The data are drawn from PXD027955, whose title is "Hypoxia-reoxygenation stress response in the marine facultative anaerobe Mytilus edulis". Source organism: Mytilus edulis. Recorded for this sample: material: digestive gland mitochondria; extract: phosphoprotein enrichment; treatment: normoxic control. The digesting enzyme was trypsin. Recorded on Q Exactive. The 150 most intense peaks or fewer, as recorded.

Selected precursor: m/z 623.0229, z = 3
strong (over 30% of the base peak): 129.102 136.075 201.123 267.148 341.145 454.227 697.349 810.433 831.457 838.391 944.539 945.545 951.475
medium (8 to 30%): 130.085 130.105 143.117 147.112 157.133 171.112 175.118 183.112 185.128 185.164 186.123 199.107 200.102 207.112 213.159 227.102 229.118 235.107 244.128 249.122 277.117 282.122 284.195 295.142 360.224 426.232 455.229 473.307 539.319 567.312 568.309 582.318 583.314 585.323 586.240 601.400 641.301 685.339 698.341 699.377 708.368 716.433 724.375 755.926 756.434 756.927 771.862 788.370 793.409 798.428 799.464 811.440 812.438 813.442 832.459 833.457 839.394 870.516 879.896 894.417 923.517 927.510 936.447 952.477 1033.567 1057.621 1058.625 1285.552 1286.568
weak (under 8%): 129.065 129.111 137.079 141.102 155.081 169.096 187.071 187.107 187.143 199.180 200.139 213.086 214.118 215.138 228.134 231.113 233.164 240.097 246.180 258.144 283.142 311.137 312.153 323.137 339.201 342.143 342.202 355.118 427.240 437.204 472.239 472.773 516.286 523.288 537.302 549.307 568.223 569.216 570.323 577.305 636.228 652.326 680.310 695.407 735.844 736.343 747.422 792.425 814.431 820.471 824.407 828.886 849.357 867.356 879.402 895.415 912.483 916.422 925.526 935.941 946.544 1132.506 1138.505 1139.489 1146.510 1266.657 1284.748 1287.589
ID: DLKPENLLLDDKLNVK (0.99)
Modified residues: none
Intensity explained: 44%
Cleavages seen: 13 of 15
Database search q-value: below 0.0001
From protein: non-specific serine/threonine protein kinase (MEDL_55897, A0A8S3UD62)
Location: 140-155
Protein's organism: Mytilus edulis
Stretches of unproven order: D1-L2, P4-E5
Explained peaks: 129.10 (y1-H2O), 130.09 (y1-NH3), 130.11 (y1-H2O M+1), 147.11 (y1), 201.12 (a2), 229.12 (b2), 246.18 (y2), 323.14 (int(PEN-H2O)), 339.20 (b3-H2O), 341.15 (int(PEN)), 342.20 (int(LLD)), 360.22 (y3), 454.23 (int(PENL)), 455.23 (int(PENL) M+1), 472.24 (int(LDDK)), 472.77 (y8++), 473.31 (y4), 567.31 (b10-H2O++), 601.40 (y5), 697.35 (b6), 716.43 (y6), 755.93 (y13++), 756.43 (y13++ M+1), 792.43 (b7-H2O), 793.41 (b7-NH3), 810.43 (b7), 811.44 (b7 M+1), 812.44 (b7 M+2), 813.44 (y7-H2O), 814.43 (y7-NH3), 831.46 (y7), 832.46 (y7 M+1), 833.46 (y7 M+2), 923.52 (b8), 927.51 (y8-NH3), 944.54 (y8), 945.55 (y8 M+1), 946.54 (y8 M+2), 1057.62 (y9), 1058.63 (y9 M+1), 1266.66 (b11), 1284.75 (y11)